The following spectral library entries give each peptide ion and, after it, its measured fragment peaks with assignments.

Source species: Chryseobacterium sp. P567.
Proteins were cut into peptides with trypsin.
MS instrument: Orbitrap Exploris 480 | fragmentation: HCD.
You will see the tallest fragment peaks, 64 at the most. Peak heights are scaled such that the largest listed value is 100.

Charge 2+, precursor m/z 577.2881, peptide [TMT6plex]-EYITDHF
110.071 | 100.0 (immonium H)
120.081 | 4.8 (immonium F)
136.076 | 3.7 (immonium Y)
138.066 | 1.6
156.077 | 4.1
159.091 | 2.6
167.081 | 1.6
176.160 | 1.5
184.108 | 2.1
200.139 | 1.4
202.078 | 11.3
209.140 | 1.9
212.103 | 9.3
225.098 | 3.9 (internal DH-CO)
230.170 | 21.9 (tag ion)
236.066 | 2.1
237.134 | 2.5
253.093 | 4.3 (internal DH)
257.139 | 1.9
285.134 | 3.0 (y2-H2O)
303.145 | 11.2 (y2)
324.148 | 2.0
325.187 | 2.5
331.218 | 2.7 (a1)
354.140 | 1.6 (internal TDH)
359.213 | 9.9 (b1)
359.702 | 1.8
376.276 | 18.8
377.279 | 19.1
383.135 | 1.5
418.171 | 1.6 (y3)
419.268 | 1.4
420.269 | 2.0
437.228 | 1.4
463.307 | 3.4
464.310 | 7.5
471.748 | 3.9
480.753 | 3.8
485.744 | 1.9 (b6-H2O^2+)
492.267 | 3.6
494.280 | 3.1 (a2)
494.750 | 6.3 (b6^2+)
503.754 | 5.5
506.318 | 2.2
519.217 | 1.4 (y4)
522.275 | 19.5 (b2)
523.344 | 7.3
559.384 | 10.5
568.285 | 3.5 (p-H2O^2+)
607.365 | 3.5 (a3)
610.331 | 1.8
635.360 | 13.0 (b3)
660.404 | 1.9
717.424 | 5.2
718.394 | 2.4 (b4-H2O)
736.407 | 7.8 (b4)
753.434 | 2.2
779.448 | 4.3
807.413 | 1.5
833.428 | 3.3 (b5-H2O)
846.464 | 2.9
851.433 | 56.2 (b5)
983.526 | 3.6
1082.592 | 1.7
P(correct): 99%

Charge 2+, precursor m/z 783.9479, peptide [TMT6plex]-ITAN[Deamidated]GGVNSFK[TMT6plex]
119.611 | 2.0
133.061 | 9.2
136.076 | 61.9
176.160 | 2.0
202.078 | 14.9
213.087 | 15.2
230.113 | 100.0
230.170 | 25.8 (tag ion)
244.166 | 1.8
315.259 | 7.7 (a1)
329.181 | 3.6
331.218 | 1.8
343.254 | 12.1 (b1)
359.213 | 9.4
376.275 | 10.0 (y1)
444.302 | 6.0 (b2)
448.703 | 2.1
456.339 | 2.1
457.217 | 5.9
494.282 | 3.4
515.340 | 3.0 (b3)
521.274 | 2.0
522.276 | 16.0
523.344 | 2.0 (y2)
533.351 | 2.3
538.749 | 2.8
575.372 | 2.4
585.381 | 5.3
602.407 | 1.9
610.375 | 3.3 (y3)
630.366 | 19.5 (b4)
657.344 | 3.1
685.339 | 12.6
685.448 | 2.6
713.438 | 5.2
724.418 | 2.6 (y4)
751.932 | 4.1
771.385 | 1.8
799.381 | 21.0
885.427 | 7.9
896.396 | 2.5
912.415 | 5.5
913.423 | 55.1
937.529 | 19.1 (y7)
1031.464 | 2.8
1048.492 | 18.3
1052.557 | 6.1 (y8)
1059.460 | 3.2
1075.485 | 3.9
1076.487 | 42.3
1123.596 | 3.7 (y9)
1194.528 | 4.5
1211.556 | 11.7
1222.521 | 3.4
1224.642 | 6.5 (y10)
1238.556 | 2.1
1239.550 | 20.3
1310.628 | 2.3
1337.733 | 2.2
1338.614 | 3.0
1391.741 | 2.0
1408.766 | 5.8
1409.765 | 13.3
1411.740 | 2.0
P(correct): 99%

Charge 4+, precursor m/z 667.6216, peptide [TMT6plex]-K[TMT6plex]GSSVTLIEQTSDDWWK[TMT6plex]
132.081 | 7.3
136.076 | 4.8
159.092 | 85.8 (immonium W)
202.078 | 7.3
212.103 | 3.7
227.103 | 3.4
229.118 | 3.9
230.170 | 14.4 (tag ion)
233.129 | 3.3
240.098 | 6.3
243.134 | 4.1 (internal IE)
273.168 | 4.6 (y2-NH3^2+)
274.119 | 4.0
318.093 | 4.7 (internal SDD)
376.276 | 80.5 (y1)
408.755 | 3.3
409.761 | 3.3 (b4^2+)
419.141 | 3.9 (internal TSDD)
430.286 | 3.4
445.297 | 5.0
459.295 | 9.7 (b5^2+)
477.323 | 7.2
487.805 | 3.2
489.235 | 5.3
495.822 | 3.8
500.813 | 12.7 (b6-H2O^2+)
509.819 | 54.8 (b6^2+)
543.370 | 11.8
552.363 | 10.4
557.355 | 15.1 (b7-H2O^2+)
562.355 | 84.9 (y2)
565.861 | 4.8
566.361 | 100.0 (b7^2+)
590.406 | 5.0
608.906 | 4.4
622.903 | 53.5 (b8^2+)
642.441 | 8.1
674.357 | 15.5
687.424 | 48.2 (b9^2+)
695.937 | 8.6
702.709 | 3.6
748.435 | 15.6 (y3)
751.453 | 16.9 (b10^2+)
771.402 | 3.3
801.977 | 3.9 (b11^2+)
803.398 | 7.0
804.401 | 8.1
816.500 | 8.4
857.528 | 8.2
863.461 | 8.8 (y4)
884.492 | 8.1
917.581 | 3.7 (b5)
952.012 | 3.5 (b14-NH3^2+)
960.520 | 15.1 (b14^2+)
978.487 | 8.9 (y5)
1018.629 | 6.7 (b6)
1025.621 | 3.8
1033.514 | 3.8
1065.519 | 6.4 (y6)
1104.553 | 6.7
1131.714 | 9.9 (b7)
1166.568 | 3.5 (y7)
1244.798 | 5.1 (b8)
1373.840 | 4.8 (b9)
P(correct): 99%

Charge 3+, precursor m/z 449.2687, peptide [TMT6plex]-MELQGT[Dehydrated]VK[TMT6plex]
110.096 | 1.5
138.091 | 3.1
155.118 | 6.1 (internal T[Dehydrated]V-CO)
169.060 | 1.1
176.160 | 1.2
183.113 | 1.3 (internal T[Dehydrated]V)
197.128 | 1.3
202.078 | 6.4
212.139 | 11.4
230.170 | 19.8 (tag ion)
240.134 | 1.0 (internal GT[Dehydrated]V)
248.181 | 1.1
251.183 | 7.8
273.212 | 2.5
279.170 | 1.1
308.205 | 10.4 (y4^2+)
323.171 | 12.0
331.254 | 1.1
333.216 | 4.7 (a1)
355.208 | 1.1
359.248 | 1.2 (y1-NH3)
361.211 | 21.2 (b1)
363.230 | 5.4 (y5-H2O^2+)
375.273 | 2.1
376.276 | 72.8 (y1)
386.261 | 2.6
454.249 | 1.5
462.258 | 15.2 (a2)
463.255 | 8.3
471.767 | 4.3
475.344 | 8.1 (y2)
489.248 | 2.6
490.253 | 100.0 (b2)
492.250 | 1.3
501.323 | 2.0
507.278 | 1.1
554.351 | 2.1
557.331 | 1.6
558.381 | 2.3 (y3)
575.342 | 10.5 (a3)
585.326 | 2.4 (b3-H2O)
602.342 | 1.6
603.337 | 36.8 (b3)
614.401 | 1.6
615.402 | 50.7 (y4)
620.363 | 11.6
625.385 | 1.8
703.400 | 2.8 (a4)
725.451 | 1.0 (y5-H2O)
726.434 | 17.0 (y5-NH3)
731.394 | 8.2 (b4)
743.392 | 1.4
743.461 | 3.7 (y5)
770.403 | 1.1 (b5-H2O)
771.390 | 3.6 (b5-NH3)
788.415 | 3.2 (b5)
828.407 | 1.3
P(correct): 90%

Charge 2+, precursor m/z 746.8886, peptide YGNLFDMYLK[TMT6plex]
110.071 | 3.6
120.081 | 16.8 (immonium F)
136.076 | 39.8 (immonium Y)
143.118 | 7.0
171.113 | 8.0
172.072 | 4.9 (internal GN)
173.149 | 4.8
175.119 | 3.3
175.156 | 3.5
176.160 | 5.1
188.160 | 3.1
200.139 | 8.5 (internal NL-CO)
201.123 | 2.9
202.078 | 21.8
221.092 | 15.2 (b2)
228.134 | 3.7 (internal NL)
230.170 | 90.4 (tag ion)
240.134 | 3.0
248.181 | 6.0
273.212 | 3.2
284.197 | 4.4
285.156 | 7.1 (internal GNL)
301.207 | 7.2
313.243 | 4.1
330.270 | 4.7
335.135 | 41.0 (b3)
376.191 | 3.3
376.276 | 100.0 (y1)
387.203 | 6.0
403.198 | 6.4
414.291 | 10.1
420.224 | 6.6 (a4)
437.182 | 4.5
445.298 | 4.2
448.220 | 4.3 (b4)
463.308 | 96.7
489.360 | 33.0 (y2)
523.347 | 3.7
532.365 | 6.4
550.266 | 5.2
561.360 | 10.7
562.363 | 14.5
576.392 | 59.8
588.370 | 2.8
589.371 | 4.9
604.388 | 3.6
652.423 | 30.5 (y3)
671.393 | 8.2
674.445 | 4.5
675.453 | 12.0
700.493 | 2.9
728.487 | 14.2
729.396 | 3.7
783.463 | 26.3 (y4)
800.430 | 4.2
802.435 | 5.2
816.468 | 7.2
817.468 | 13.4
864.426 | 4.5
898.489 | 33.0 (y5)
947.504 | 3.1
1045.557 | 23.5 (y6)
1158.639 | 2.7 (y7)
1334.784 | 6.1
P(correct): 99%

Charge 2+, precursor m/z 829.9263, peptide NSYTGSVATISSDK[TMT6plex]
136.076 | 61.6 (immonium Y)
157.061 | 3.9
174.087 | 10.9 (a2)
175.119 | 3.3
176.160 | 3.3
184.072 | 3.7 (b2-H2O)
202.077 | 41.4
228.098 | 5.7 (internal TGS-H2O)
229.167 | 3.4
230.170 | 41.8 (tag ion)
237.123 | 3.8 (internal YT-CO)
246.108 | 4.2 (internal TGS)
246.156 | 8.2
251.102 | 3.3 (internal SY)
265.118 | 6.3 (internal YT)
320.124 | 3.3
327.166 | 5.0
329.238 | 4.3
334.140 | 3.4 (internal SYT-H2O)
347.135 | 13.6 (b3-H2O)
348.119 | 3.7 (b3-NH3)
352.150 | 3.7 (internal SYT)
365.146 | 23.4 (b3)
375.272 | 3.8
376.276 | 68.4 (y1)
391.160 | 7.3
398.203 | 5.0
419.192 | 3.4
444.266 | 9.1
448.183 | 6.8 (b4-H2O)
460.182 | 5.6
466.193 | 5.0 (b4)
478.194 | 5.4
488.177 | 3.5
491.302 | 13.7 (y2)
505.205 | 3.3 (b5-H2O)
572.323 | 8.0
574.225 | 6.2
575.211 | 5.3
578.334 | 29.8 (y3)
592.240 | 6.6 (b6-H2O)
610.246 | 3.4 (b6)
665.366 | 100.0 (y4)
691.304 | 3.8 (b7-H2O)
778.450 | 43.4 (y5)
788.397 | 6.8
822.442 | 3.5
861.486 | 3.4 (y6-H2O)
874.520 | 5.9
879.497 | 65.6 (y6)
932.522 | 10.2 (y7-H2O)
950.534 | 94.5 (y7)
1049.601 | 24.0 (y8)
1086.482 | 3.3
1136.633 | 14.2 (y9)
1175.645 | 3.2 (y10-H2O)
1193.657 | 32.6 (y10)
1218.653 | 4.3
1276.695 | 3.9 (y11-H2O)
1294.705 | 19.5 (y11)
1333.683 | 3.4
1503.784 | 8.0
1504.794 | 8.7
1505.778 | 5.8
P(correct): 99%